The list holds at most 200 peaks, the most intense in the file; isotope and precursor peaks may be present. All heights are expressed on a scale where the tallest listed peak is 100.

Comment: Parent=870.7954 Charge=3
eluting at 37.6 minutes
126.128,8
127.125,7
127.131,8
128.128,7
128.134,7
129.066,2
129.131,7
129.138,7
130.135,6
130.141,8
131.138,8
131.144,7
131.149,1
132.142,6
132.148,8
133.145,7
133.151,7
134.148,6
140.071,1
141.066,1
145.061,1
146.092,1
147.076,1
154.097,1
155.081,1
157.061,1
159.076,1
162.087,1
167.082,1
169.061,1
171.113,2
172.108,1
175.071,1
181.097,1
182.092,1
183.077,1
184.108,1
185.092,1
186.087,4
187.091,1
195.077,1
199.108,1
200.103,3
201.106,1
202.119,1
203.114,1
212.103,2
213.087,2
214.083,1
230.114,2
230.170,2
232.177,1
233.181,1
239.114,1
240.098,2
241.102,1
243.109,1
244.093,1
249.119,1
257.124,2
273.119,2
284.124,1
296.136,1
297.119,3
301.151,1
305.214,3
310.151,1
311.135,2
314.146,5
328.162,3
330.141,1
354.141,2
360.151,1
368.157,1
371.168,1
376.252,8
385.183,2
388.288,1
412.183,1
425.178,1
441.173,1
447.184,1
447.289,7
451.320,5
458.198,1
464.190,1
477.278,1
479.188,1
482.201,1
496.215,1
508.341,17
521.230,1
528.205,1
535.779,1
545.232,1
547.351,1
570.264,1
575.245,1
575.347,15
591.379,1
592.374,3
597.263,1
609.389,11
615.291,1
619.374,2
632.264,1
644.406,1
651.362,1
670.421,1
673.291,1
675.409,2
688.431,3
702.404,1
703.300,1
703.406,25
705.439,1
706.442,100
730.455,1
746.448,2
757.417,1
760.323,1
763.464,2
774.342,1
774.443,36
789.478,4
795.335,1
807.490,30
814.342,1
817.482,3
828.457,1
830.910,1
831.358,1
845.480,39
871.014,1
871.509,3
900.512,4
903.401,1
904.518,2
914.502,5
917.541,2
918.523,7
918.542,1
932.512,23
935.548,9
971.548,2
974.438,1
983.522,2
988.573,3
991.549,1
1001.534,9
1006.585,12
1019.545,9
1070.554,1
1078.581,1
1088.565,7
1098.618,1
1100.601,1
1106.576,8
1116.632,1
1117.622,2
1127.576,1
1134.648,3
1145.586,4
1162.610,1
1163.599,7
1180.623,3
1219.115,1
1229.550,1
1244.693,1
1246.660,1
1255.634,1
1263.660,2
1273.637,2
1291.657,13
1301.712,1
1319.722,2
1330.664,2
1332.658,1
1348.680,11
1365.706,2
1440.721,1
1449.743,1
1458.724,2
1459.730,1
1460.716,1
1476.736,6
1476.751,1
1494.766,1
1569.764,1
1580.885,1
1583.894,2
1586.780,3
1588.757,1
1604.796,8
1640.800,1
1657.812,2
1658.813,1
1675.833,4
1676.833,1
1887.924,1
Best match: (tmtpro)-AAQQAASSSGQGQQAQTPTGK(tmtpro) [99%]
PTMs: a TMTpro tag on the N-terminus and a TMTpro tag on K21; Chemical formula: C95[13C]14H182N30[15N]4O39; Monoisotopic mass: 2609.3655 Da; Error: -0.4 ppm; Bonds covered: 20 of 20; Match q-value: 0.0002; Measured neutral mass: 2609.364 Da; Residues the ladder does not order: none
Peak annotations:
- y1, 451.320
- y2, 508.341
- y3, 609.389
- y4, 706.442
- y5, 807.490
- y6, 935.548
- y7, 1006.585
- y8, 1134.648
- y10, 1319.722
- b1, 376.252
- b2, 447.289
- b3, 575.347
- b4, 703.406
- b5, 774.443
- b6, 845.480
- b7, 932.512
- b8, 1019.545
- b9, 1106.576
- b10, 1163.599
- b11, 1291.657
- b12, 1348.680
- b13, 1476.736
- b14, 1604.796
- b15, 1675.833
- y3-H2O, 591.379
- y4-H2O, 688.431
- y5-H2O, 789.478
- y6-H2O, 917.541
- y6-NH3, 918.523
- y7-H2O, 988.573
- y8-H2O, 1116.632
- y8-NH3, 1117.622
- y9-H2O, 1244.693
- y10-H2O, 1301.712
- y10-H2O++, 651.362
- b5-NH3, 757.417
- b6-NH3, 828.457
- b7-H2O, 914.502
- b8-H2O, 1001.534
- b9-H2O, 1088.565
- b10-H2O, 1145.586
- b11-H2O, 1273.637
- b12-H2O, 1330.664
- b13-H2O, 1458.724
- b14-H2O, 1586.780
- b15-H2O, 1657.812
- b17-NH3, 1887.924
- a3, 547.351
- a4, 675.409
- a5, 746.448
- a6, 817.482
- a7, 904.518
- a8, 991.549
- a9, 1078.581
- a11, 1263.660
- internal AS-H2O, 141.066
- internal SG, 145.061
- internal SS-CO, 147.076
- internal SS-H2O, 157.061
- internal AS, 159.076
- internal TP-CO, 171.113
- internal AQ-CO, 172.108
- internal SS, 175.071
- internal TP-H2O, 181.097
- internal GQ, 186.087
- internal TP, 199.108
- internal AQ, 200.103
- internal QT-CO, 202.119
- internal QT-H2O, 212.103
- internal QT, 230.114
- internal GQG, 243.109
- internal QQ, 257.124
- internal SGQ, 273.119
- internal AQT, 301.151
- internal QGQ, 314.146
- internal AQQ, 328.162
- internal SGQG, 330.141
- internal SSGQ, 360.151
- internal GQGQ, 371.168
- internal GQQA, 385.183
- tag ion, 305.214
- reporter ion, 126.128
- reporter ion, 127.125
- reporter ion, 127.131
- reporter ion, 128.128
- reporter ion, 128.134
- reporter ion, 129.131
- reporter ion, 129.138
- reporter ion, 130.135
- reporter ion, 130.141
- reporter ion, 131.138
- reporter ion, 131.144
- reporter ion, 131.149
- reporter ion, 132.142
- reporter ion, 132.148
- reporter ion, 133.145
- reporter ion, 133.151
- reporter ion, 134.148
- internal GQ 13C, 187.091
- internal AQ 13C, 201.106
- y6-H2O 13C, 918.542
- b13-H2O 13C, 1459.730
- b15-H2O 13C, 1658.813
- b15 13C, 1676.833

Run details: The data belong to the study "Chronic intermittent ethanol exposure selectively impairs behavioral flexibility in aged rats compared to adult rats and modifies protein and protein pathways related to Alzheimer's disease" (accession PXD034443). The sample was prepared from Rattus norvegicus. Sample details: material: hippocampus; time: young adult (8 weeks old at start); tmt mix: ethanol gavage and water gavage rats; fraction: 1. Proteolysis: trypsin. Mass spectrometer used: Q Exactive HF.